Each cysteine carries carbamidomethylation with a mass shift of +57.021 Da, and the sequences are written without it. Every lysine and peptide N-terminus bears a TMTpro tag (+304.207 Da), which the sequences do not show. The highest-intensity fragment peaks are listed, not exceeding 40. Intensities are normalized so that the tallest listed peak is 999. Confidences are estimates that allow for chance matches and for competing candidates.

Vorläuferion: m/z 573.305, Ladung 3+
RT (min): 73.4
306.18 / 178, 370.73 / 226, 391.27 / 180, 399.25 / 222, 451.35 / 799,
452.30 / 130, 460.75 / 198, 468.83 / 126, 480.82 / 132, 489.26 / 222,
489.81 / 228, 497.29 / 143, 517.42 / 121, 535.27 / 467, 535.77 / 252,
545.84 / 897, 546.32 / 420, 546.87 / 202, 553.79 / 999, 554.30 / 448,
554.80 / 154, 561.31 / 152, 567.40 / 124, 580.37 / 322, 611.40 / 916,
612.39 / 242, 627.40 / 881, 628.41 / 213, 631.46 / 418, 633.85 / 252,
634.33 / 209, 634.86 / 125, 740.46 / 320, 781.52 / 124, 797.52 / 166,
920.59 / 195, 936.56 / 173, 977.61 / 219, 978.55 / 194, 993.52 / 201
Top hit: VCDNGSGLCK (35%); or other (65%)
Measured neutral mass: 1716.893 Da
Peak assignments: 306.18 is y2^2+, 391.27 is y4^2+, 451.35 is y1, 452.30 is y1 iso1, 546.32 is b2-H2O, 554.30 is b8^2+, 567.40 is prec-H2O^3+, 611.40 is y2, 612.39 is y2 iso1, 634.33 is b9^2+, 781.52 is y4

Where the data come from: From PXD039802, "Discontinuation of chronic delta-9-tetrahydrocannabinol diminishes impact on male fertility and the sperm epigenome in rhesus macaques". The sample was prepared from Macaca mulatta. Experimental condition: run type: fraction series; material: seminal fluid; mixed conditions: pre-THC, moderate THC, heavy THC and post-discontinuation samples plus pooled reference. Peptides were produced with trypsin as the protease. Instrument: Orbitrap Fusion. Expect fragment mass errors of up to 0.5 m/z.